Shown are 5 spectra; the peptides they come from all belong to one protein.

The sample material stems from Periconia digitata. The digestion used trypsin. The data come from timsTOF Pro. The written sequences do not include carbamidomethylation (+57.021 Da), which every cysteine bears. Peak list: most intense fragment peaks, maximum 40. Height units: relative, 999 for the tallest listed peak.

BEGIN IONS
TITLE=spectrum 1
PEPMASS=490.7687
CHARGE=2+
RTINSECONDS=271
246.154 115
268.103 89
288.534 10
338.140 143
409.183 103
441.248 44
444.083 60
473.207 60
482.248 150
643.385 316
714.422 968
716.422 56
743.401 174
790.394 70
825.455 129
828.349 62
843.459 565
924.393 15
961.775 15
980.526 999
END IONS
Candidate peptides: {"HEAAVLNAR": 0.90}
Ion assignments:
ion	m/z
y2	246.154
y6	643.385
y7	714.422
y8	843.459
b3	338.140
b4	409.183
y8-H2O	825.455
prec-NH3++	482.248
prec	980.526

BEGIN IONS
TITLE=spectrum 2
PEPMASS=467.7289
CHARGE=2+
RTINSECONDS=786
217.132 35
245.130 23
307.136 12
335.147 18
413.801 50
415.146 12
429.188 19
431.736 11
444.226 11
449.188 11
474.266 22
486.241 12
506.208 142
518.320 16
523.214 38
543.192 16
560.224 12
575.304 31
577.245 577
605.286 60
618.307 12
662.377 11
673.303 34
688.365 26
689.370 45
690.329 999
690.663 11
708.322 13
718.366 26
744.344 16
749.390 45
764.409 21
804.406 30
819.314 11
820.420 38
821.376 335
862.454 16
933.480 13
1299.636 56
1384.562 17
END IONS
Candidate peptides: {"LMIAGNCR": 0.99}
Ion assignments:
ion	m/z
y2	335.147
y3	449.188
y4	506.208
y5	577.245
y6	690.329
y7	821.376
b2	245.130
y5-NH3	560.224
y6-NH3	673.303
a2	217.132

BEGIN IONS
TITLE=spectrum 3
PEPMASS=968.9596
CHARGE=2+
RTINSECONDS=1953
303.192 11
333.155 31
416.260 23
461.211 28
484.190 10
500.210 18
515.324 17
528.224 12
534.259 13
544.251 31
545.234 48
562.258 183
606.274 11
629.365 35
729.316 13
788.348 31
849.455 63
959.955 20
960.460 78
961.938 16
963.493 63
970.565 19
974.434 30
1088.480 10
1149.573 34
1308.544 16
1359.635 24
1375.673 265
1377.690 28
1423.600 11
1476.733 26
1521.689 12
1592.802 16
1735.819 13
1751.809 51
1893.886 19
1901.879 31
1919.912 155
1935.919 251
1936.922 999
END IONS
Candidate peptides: {"ANFQTPEWNGYNVLQR": 0.99}
Ion assignments:
ion	m/z
y3	416.260
y4	515.324
y5	629.365
y7	849.455
y8	963.493
y9	1149.573
y11	1375.673
y12	1476.733
b3	333.155
b4	461.211
b5	562.258
b7	788.348
b8	974.434
b9	1088.480
b11	1308.544
b13	1521.689
b5-H2O	544.251
b5-NH3	545.234
prec-H2O++	959.955
prec-NH3++	960.460
prec	1936.922

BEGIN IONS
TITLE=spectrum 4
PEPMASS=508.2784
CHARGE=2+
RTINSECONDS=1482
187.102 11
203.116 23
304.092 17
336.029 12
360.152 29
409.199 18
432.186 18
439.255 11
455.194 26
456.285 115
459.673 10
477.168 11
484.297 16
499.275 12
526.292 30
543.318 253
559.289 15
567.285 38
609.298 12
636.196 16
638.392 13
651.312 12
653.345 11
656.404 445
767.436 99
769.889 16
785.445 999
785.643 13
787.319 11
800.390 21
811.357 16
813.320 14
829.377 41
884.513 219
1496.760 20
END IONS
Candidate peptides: {"MVEISPALR": 0.99}
Ion assignments:
ion	m/z
y4	456.285
y5	543.318
y6	656.404
y7	785.445
y8	884.513
b3	360.152
y4-NH3	439.255
y5-NH3	526.292
y6-H2O	638.392
y7-H2O	767.436
a2	203.116
prec-H2O++	499.275

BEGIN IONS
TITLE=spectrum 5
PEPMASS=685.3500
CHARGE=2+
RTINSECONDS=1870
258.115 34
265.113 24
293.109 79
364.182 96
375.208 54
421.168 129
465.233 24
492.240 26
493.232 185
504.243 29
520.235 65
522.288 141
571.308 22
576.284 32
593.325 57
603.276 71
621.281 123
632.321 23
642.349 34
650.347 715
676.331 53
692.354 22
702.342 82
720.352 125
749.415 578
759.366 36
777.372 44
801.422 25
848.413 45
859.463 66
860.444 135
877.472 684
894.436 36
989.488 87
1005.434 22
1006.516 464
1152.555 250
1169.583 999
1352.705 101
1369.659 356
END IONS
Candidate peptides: {"SIYEQVGAFVEK": 0.99}
Ion assignments:
ion	m/z
y4	522.288
y5	593.325
y6	650.347
y7	749.415
y7++	375.208
y8	877.472
y9	1006.516
y10	1169.583
b3	364.182
b4	493.232
b5	621.281
b6	720.352
b7	777.372
b8	848.413
y8-H2O	859.463
y8-NH3	860.444
y9-NH3	989.488
y10-NH3	1152.555
y10-H2O++	576.284
b5-H2O	603.276
b6-H2O	702.342
b7-H2O	759.366
a4	465.233
a6	692.354
int(YE)	293.109
int(YEQ)	421.168
int(YEQV)	520.235

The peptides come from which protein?
NADH-ubiquinone oxidoreductase 78 kDa subunit, mitochondrial (PDIGIT_LOCUS3980, A0A9W4XGM6).

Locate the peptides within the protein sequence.
LMIAGNCR (72-79), HEAAVLNAR (417-425), SIYEQVGAFVEK (494-505), ANFQTPEWNGYNVLQR (508-523), MVEISPALR (649-657).

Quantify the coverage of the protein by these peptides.
54/739 residues (7%).